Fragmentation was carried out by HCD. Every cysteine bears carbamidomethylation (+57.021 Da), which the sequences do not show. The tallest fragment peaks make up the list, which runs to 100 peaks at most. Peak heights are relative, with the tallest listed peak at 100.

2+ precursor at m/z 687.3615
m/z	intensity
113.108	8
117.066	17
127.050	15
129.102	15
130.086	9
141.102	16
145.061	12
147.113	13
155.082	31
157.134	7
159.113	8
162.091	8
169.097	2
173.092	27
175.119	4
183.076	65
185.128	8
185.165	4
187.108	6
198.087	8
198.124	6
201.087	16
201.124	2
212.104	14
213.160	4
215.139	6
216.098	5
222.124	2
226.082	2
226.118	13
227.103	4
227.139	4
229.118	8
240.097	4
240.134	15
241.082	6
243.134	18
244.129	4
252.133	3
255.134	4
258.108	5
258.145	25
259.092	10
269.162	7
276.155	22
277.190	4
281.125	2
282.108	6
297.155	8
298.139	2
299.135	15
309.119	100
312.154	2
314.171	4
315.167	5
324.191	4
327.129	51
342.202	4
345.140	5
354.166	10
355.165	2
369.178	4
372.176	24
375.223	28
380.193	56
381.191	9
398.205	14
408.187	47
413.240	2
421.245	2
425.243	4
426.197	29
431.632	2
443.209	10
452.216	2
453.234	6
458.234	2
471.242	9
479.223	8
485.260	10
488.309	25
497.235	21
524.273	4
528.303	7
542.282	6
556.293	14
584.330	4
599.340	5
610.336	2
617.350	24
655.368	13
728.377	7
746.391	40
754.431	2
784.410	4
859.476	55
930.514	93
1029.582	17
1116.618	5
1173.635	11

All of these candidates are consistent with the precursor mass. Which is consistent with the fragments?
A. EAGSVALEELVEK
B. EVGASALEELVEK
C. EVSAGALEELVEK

Answer: A (EAGSVALEELVEK). Ion types: b and y; matched: 14 for A, 9 for B and 9 for C.

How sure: near certain
Assigned peaks:
int(GS-CO)	117.066
int(GS-H2O)	127.050
y1-H2O	129.102
y1-NH3	130.086
int(GS)	145.061
y1	147.113
int(AL-CO)	157.134
int(SV-CO)	159.113
int(SV-H2O)	169.097
a2	173.092
b2-H2O	183.076
int(AL)	185.128
int(LV-CO)	185.165
int(SV)	187.108
int(AGS-H2O)	198.087
b2	201.087
int(VE-CO)	201.124
int(LV)	213.160
int(LE-CO)	215.139
int(AGS)	216.098
int(GSV-H2O)	226.118
int(VE)	229.118
b3-H2O	240.097
int(EE-H2O)	241.082
int(LE)	243.134
int(GSV)	244.129
b3	258.108
y2-H2O	258.145
int(EE)	259.092
y2	276.155
int(ALE)	314.171
int(AGSV)	315.167
int(ELV-H2O)	324.191
b4-H2O	327.129
int(ELV)	342.202
b4	345.140
int(LEE-H2O)	354.166
int(LEE)	372.176
y3	375.223
int(VALE)	413.240
b5-H2O	426.197
int(EELV)	471.242
int(LEEL)	485.260
y4	488.309
b6-H2O	497.235
y5-H2O	599.340
y5	617.350
y6-H2O	728.377
y6	746.391
y7	859.476
y8	930.514
y9	1029.582
y10	1116.618
y11	1173.635